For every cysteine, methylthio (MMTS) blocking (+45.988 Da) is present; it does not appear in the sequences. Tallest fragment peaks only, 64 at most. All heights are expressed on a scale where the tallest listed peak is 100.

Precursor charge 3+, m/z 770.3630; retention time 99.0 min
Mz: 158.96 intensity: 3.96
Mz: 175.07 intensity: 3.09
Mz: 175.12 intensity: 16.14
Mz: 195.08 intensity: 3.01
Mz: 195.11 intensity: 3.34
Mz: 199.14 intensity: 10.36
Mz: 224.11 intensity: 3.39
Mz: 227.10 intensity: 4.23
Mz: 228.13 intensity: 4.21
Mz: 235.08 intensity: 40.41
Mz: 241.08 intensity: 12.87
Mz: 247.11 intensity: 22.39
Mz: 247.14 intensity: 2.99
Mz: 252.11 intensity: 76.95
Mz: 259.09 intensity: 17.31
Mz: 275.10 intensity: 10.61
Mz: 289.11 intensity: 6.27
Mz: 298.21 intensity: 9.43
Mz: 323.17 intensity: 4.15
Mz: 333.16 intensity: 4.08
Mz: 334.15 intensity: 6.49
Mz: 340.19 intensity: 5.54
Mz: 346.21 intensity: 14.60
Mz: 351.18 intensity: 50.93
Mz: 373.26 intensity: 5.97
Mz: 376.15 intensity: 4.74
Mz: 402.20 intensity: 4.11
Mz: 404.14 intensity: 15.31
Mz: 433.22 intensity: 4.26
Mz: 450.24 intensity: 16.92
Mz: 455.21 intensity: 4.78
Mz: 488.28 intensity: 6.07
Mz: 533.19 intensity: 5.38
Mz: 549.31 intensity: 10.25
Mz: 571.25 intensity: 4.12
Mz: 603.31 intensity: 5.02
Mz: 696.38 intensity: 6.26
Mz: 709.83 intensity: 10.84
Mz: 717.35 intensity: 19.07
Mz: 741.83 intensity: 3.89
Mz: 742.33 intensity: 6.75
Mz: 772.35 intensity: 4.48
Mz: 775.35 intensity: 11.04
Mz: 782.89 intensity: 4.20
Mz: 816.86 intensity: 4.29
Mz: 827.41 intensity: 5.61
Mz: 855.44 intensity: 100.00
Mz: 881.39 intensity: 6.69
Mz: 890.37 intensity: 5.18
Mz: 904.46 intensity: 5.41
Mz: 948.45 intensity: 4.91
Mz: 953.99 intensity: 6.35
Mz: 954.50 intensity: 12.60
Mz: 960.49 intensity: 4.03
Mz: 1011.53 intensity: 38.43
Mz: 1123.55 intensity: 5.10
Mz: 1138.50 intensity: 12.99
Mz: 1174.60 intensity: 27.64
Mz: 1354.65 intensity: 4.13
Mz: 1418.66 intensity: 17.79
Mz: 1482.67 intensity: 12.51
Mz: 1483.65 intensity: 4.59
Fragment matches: 252.11 [b2+]; 351.18 [b3+]; 235.08 [b2-NH3+]; 1418.66 [y13-CH4SO+]; 450.24 [b4+]; 175.12 [y1+]; 346.21 [internal-VVF]; 709.83 [y13-CH4SO++]; 549.31 [b5+]; 298.21 [internal-VVV]; 742.33 [y13++ isotope]; 334.15 [b3-NH3+]; 696.38 [b6+]; 827.41 [b7+]; 455.21 [internal-PEID]; 433.22 [b4-NH3+]; 333.16 [b3-H2O+]; 741.83 [y13++]; 224.11 [a2+]
Proposed sequence: NHVVVFMPEIDKETM(ox)GGSM(ox)R [fairly confident]
Mods: oxidation on M15 and oxidation on M19
Calculated mass: 2308.0650 Da
Error: +0.9 ppm
Share of listed intensity explained: 40%
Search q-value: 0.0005
From protein: CTP synthase 1 (URA7, P28274)
Taxon: Saccharomyces cerevisiae
Residues whose order the peaks leave open: N1-H2, P8-M19

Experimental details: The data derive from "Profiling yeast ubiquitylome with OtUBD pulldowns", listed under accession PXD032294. Derived from Saccharomyces cerevisiae. The sample: material: whole cell lysate, affinity pulldown eluate; medium: YPD; time: mid-exponential phase. Protease for the digest: trypsin. Data acquired on Q Exactive.